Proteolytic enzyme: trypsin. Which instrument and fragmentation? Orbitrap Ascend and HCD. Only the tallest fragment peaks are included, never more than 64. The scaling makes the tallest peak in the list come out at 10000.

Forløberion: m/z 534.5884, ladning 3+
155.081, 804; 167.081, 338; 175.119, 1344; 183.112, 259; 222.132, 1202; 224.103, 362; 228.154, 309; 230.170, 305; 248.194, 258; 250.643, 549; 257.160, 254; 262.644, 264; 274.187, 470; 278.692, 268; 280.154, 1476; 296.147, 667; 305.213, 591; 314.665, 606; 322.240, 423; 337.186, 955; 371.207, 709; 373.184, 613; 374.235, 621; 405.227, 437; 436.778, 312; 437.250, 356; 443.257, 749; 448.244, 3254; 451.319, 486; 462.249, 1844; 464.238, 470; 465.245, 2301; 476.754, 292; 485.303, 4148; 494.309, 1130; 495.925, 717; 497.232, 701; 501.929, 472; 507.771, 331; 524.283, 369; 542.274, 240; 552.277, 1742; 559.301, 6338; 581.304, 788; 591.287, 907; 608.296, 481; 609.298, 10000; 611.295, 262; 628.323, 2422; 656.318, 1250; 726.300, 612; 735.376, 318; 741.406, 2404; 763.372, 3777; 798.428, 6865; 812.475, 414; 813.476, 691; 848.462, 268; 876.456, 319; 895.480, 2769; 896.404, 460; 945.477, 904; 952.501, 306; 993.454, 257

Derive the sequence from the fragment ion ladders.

The neutral mass calculated from the precursor m/z 534.5884 and charge 3+ is 1600.743 Da.

y ions: C-terminus first, starting mass water plus a proton (19.018):
y1 175.119: +156.101 = R
y2 274.187: +99.068 = V
y3 405.227: +131.040 = M
y4 462.249: +57.022 = G
y5 559.301: +97.052 = P
y6 726.300: +166.999 = S(+79.97)
y8 896.404: +170.104 = a mass that would fit A + V, or G + L/I
y9 993.454: +97.050 = P
Step from the last y ion to MH+: 608.30 = a stretch that the mass alone does not identify

b ladder as read from the N-terminus, with a proton (1.007) as the base:
b1 465.245: +464.238 = C(+57.02) with the terminal +304.21
b2 552.277: +87.032 = S
b3 609.298: +57.021 = G
b5 763.372: +154.074 = a mass that would fit G + P
b6 876.456: +113.084 = L/I

From b 763.372, y 896.404 and the neutral mass: 57.02 = G

The peptide matched here is [TMTpro]-C[Carbamidomethyl]SGPGLS[Phospho]PGMVR; its mass is calculated as 1600.743 Da. The steps do not tell L from I, so the letters chosen there are not shown by the ladders.

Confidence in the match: 0.99
Explained peaks:
* 175.12 = y1
* 274.19 = y2
* 405.23 = y3
* 462.25 = y4
* 559.30 = y5
* 280.15 = y5 2+
* 726.30 = y6
* 896.40 = y8
* 993.45 = y9
* 497.23 = y9 2+
* 465.25 = b1
* 552.28 = b2
* 609.30 = b3
* 763.37 = b5
* 876.46 = b6
* 257.16 = y2-NH3
* 542.27 = y5-NH3
* 628.32 = y6-H3PO4
* 314.67 = y6-H3PO4 2+
* 741.41 = y7-H3PO4
* 371.21 = y7-H3PO4 2+
* 798.43 = y8-H3PO4
* 895.48 = y9-H3PO4
* 448.24 = y9-H3PO4 2+
* 952.50 = y10-H3PO4
* 476.75 = y10-H3PO4 2+
* 591.29 = b3-H2O
* 945.48 = b7-H3PO4
* 437.25 = a1
* 524.28 = a2
* 581.30 = a3
* 735.38 = a5
* 848.46 = a6
* 501.93 = p-H3PO4 3+
* 155.08 = int. GP
* 305.21 = whole tag